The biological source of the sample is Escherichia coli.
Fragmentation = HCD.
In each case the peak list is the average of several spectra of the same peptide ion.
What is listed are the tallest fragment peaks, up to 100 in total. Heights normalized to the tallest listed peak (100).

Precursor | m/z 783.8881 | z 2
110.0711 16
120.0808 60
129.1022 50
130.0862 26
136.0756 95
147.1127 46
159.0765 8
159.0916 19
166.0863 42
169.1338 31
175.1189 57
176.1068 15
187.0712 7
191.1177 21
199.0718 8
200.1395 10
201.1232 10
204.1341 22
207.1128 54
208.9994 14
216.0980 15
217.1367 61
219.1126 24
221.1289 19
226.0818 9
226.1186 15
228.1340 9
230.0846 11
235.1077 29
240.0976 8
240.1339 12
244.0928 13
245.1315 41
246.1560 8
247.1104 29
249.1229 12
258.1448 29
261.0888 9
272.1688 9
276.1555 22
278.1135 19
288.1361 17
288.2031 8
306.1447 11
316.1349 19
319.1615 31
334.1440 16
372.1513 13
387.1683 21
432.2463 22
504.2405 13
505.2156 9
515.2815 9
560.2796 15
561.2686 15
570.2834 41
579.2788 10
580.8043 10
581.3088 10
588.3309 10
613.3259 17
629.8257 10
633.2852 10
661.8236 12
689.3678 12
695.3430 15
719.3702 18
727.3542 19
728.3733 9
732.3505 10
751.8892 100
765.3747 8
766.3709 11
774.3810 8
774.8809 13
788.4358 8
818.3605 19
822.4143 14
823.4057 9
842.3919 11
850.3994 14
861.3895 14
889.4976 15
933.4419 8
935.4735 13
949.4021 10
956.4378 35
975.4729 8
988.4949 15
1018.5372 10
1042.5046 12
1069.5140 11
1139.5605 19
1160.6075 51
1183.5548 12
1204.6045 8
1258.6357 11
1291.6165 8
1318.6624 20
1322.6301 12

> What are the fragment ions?
147.1127	y1 +K
276.1555	y2 +E
432.2463	y4 +GV
579.2788	y5 +M(ox)
850.3994	y7 +RD
1322.6301	y11
661.8236	y11++
727.3542	y12++ +M
245.1315	b2 +IM
505.2156	b4 +ME
988.4949	b8
1291.6165	b11 +M(ox)GV
129.1022	y1-H2O
130.0862	y1-NH3
258.1448	y2-H2O
515.2815	y5-CH4SO
561.2686	y5-H2O
1258.6357	y11-CH4SO
629.8257	y11-CH4SO++
695.3430	y12-CH4SO++
217.1367	a2
751.8892	precursor-CH4SO++
774.8809	precursor-H2O++

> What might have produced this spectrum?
{"IMMEVIRDM(ox)GVEK": "99%"}

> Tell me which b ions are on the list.
b2, b4, b8 and b11.

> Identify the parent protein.
Deoxyribose-phosphate aldolase (deoC, P0A6L0), residues 184 to 196.

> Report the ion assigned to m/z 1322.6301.
The peak at m/z 1322.6301 is the ion y11, which here means the last 11 residues (MEVIRDMGVEK), charge 1+.

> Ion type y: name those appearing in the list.
y1, y2, y4, y5, y7, y11 and y12.